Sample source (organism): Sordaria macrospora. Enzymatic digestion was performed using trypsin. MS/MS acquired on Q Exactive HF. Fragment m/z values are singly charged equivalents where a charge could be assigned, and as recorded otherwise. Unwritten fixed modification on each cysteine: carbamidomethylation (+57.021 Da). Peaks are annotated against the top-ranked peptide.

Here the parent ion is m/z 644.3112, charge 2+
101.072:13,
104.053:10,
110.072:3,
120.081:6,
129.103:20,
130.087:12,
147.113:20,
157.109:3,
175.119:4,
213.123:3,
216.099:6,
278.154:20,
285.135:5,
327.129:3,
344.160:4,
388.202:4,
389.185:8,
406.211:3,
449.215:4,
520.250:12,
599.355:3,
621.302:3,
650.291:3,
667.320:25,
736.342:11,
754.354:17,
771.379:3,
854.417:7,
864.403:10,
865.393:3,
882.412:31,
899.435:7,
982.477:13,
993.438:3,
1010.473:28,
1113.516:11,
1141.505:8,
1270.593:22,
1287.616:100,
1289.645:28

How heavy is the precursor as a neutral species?
From (m/z − 1.00728) × 2 we get 1286.608 Da.

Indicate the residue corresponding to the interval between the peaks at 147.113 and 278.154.
They sit 131.041 apart, and that matches methionine (M) (residue mass 131.040).

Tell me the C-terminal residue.
K (lysine).

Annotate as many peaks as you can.
1287.616 precursor, 882.412 b(7), 1010.473 b(8), 667.320 b(5), 147.113 y(1), 129.103 y(1)-H2O, 278.154 y(2), 754.354 b(6), 982.477 a(8), 101.072 Imm-Q, 520.250 b(4), 130.087 y(1)-NH3, 736.342 b(6)-H2O, 1113.516 y(9)-H2O, 104.053 Imm-M, 864.403 b(7)-H2O, 1141.505 b(9), 389.185 y(3)-NH3, 854.417 a(7), 216.099 SQ internal, 120.081 Imm-F, 449.215 b(3), 388.202 y(3)-H2O, 344.160 SQQ internal, 865.393 b(7)-NH3, 993.438 b(8)-NH3, 406.211 y(3), 621.302 y(5), 650.291 b(5)-NH3

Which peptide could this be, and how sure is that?
- RYEAFSQQMK (0.99)

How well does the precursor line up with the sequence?
That is an error of +0.1 ppm, since the calculated m/z is 644.3112.

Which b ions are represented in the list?
b3, b4, b5, b6, b7, b8 and b9.

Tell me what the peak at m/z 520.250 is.
What appears at m/z 520.250 is b(4), namely the first 4 residues (RYEA), charge 1+.